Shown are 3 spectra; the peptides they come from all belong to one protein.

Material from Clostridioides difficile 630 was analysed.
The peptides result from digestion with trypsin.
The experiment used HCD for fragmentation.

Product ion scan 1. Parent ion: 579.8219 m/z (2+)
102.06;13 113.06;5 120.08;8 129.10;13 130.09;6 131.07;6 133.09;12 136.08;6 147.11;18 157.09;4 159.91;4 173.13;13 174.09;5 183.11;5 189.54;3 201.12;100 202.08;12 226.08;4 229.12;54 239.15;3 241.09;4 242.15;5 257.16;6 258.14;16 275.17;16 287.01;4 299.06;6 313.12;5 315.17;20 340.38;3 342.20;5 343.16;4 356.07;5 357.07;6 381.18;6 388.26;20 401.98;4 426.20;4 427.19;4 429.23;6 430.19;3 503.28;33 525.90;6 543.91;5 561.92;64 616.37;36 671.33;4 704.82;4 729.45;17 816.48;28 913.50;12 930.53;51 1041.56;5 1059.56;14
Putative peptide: VENSLIDLQK (confident)
Peak assignments:
147.11 y1+
275.17 y2+
388.26 y3+
503.28 y4+
616.37 y5+
729.45 y6+
816.48 y7+
930.53 y8+
1059.56 y9+
229.12 b2+
343.16 b3+
430.19 b4+
129.10 y1-H2O+
130.09 y1-NH3+
257.16 y2-H2O+
258.14 y2-NH3+
913.50 y8-NH3+
1041.56 y9-H2O+
201.12 a2+
315.17 a3+
174.09 internal-NS-CO
202.08 internal-NS
242.15 internal-LQ
342.20 internal-LID
429.23 internal-SLID
102.06 immonium E

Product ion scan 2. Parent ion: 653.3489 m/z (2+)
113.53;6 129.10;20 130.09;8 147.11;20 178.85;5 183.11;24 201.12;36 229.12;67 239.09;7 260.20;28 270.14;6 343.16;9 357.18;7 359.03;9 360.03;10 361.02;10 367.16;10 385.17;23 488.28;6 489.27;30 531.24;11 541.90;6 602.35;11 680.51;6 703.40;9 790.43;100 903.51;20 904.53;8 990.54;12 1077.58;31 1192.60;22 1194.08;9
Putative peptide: IDSSISTLNDIK (confident)
Peak assignments:
147.11 y1+
260.20 y2+
489.27 y4+
602.35 y5+
703.40 y6+
790.43 y7+
903.51 y8+
990.54 y9+
1077.58 y10+
1192.60 y11+
229.12 b2+
129.10 y1-H2O+
130.09 y1-NH3+
385.17 b4-H2O+
201.12 a2+
343.16 internal-LND

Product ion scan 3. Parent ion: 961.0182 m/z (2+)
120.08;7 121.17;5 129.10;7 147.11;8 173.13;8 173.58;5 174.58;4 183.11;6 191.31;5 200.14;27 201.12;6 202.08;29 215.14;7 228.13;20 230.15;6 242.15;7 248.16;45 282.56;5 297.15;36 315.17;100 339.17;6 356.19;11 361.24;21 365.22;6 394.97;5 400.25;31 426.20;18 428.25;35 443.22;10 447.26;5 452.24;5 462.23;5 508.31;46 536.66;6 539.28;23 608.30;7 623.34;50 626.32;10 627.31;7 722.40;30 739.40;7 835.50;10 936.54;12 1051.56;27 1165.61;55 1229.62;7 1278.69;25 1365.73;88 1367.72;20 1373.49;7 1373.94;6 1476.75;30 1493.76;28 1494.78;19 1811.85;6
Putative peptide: LSNLQSLNDTLVDFLTK (confident)
Peak assignments:
147.11 y1+
248.16 y2+
361.24 y3+
508.31 y4+
623.34 y5+
722.40 y6+
835.50 y7+
936.54 y8+
1051.56 y9+
1165.61 y10+
1278.69 y11+
1365.73 y12+
201.12 b2+
315.17 b3+
428.25 b4+
129.10 y1-H2O+
230.15 y2-H2O+
1476.75 y13-NH3+
183.11 b2-H2O+
297.15 b3-H2O+
539.28 b5-NH3+
626.32 b6-NH3+
739.40 b7-NH3+
173.13 a2+
400.25 a4+
200.14 internal-NL-CO
202.08 internal-SN
215.14 internal-TL
228.13 internal-NL
242.15 internal-LQ
356.19 internal-NLQ
443.22 internal-SNLQ
120.08 immonium F

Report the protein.
Membrane protein (CD630_14710, Q18BZ0).

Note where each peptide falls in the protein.
VENSLIDLQK (217-226), LSNLQSLNDTLVDFLTK (334-350), IDSSISTLNDIK (374-385).

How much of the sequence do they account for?
They account for 39 of the protein's 739 residues (5%).